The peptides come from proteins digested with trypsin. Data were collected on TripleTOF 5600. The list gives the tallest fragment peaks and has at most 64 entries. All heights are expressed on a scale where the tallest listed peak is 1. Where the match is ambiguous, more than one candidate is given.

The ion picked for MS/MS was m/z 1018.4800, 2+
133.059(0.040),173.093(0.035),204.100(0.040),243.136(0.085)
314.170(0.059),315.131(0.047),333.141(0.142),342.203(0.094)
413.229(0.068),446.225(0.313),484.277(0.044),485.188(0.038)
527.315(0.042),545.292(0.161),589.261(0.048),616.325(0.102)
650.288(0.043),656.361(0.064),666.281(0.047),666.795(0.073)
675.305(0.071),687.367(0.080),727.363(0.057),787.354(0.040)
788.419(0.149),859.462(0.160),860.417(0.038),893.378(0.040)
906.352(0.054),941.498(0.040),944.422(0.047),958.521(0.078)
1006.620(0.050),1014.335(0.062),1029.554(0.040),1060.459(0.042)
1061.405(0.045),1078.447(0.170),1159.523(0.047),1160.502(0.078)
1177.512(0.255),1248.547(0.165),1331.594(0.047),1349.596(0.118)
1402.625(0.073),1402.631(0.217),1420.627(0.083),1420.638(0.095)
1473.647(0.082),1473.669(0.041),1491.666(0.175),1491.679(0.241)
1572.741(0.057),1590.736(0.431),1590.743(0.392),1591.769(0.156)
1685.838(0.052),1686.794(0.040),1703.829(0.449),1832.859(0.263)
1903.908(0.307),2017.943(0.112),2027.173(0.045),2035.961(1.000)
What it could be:
1. TASEGGFENNAVATAAVLEAN [0.99]
PTMs: none
Theoretical neutral mass: 2034.9494 Da
Precursor error: -2.0 ppm
Share of listed intensity explained: 71%
Peptide ends: one end was not made by the enzyme
Interpreted peaks:
m/z 133.059: y1
m/z 204.100: y2
m/z 333.141: y3
m/z 446.225: y4
m/z 545.292: y5
m/z 616.325: y6
m/z 687.367: y7
m/z 788.419: y8
m/z 859.462: y9
m/z 958.521: y10
m/z 1029.554: y11
m/z 173.093: b2
m/z 650.288: b7
m/z 893.378: b9
m/z 1078.447: b11
m/z 1177.512: b12
m/z 1248.547: b13
m/z 1349.596: b14
m/z 1420.638: b15
m/z 1491.666: b16
m/z 1590.736: b17
m/z 1703.829: b18
m/z 1832.859: b19
m/z 1903.908: b20
m/z 315.131: y3-H2O
m/z 941.498: y10-NH3
m/z 1061.405: b11-NH3
m/z 1160.502: b12-NH3
m/z 1331.594: b14-H2O
m/z 1402.625: b15-H2O
m/z 1473.669: b16-H2O
m/z 1572.741: b17-H2O
m/z 1685.838: b18-H2O
m/z 1686.794: b18-NH3
m/z 2035.961: prec
m/z 243.136: internal LE
m/z 314.170: internal LEA
m/z 342.203: internal VLE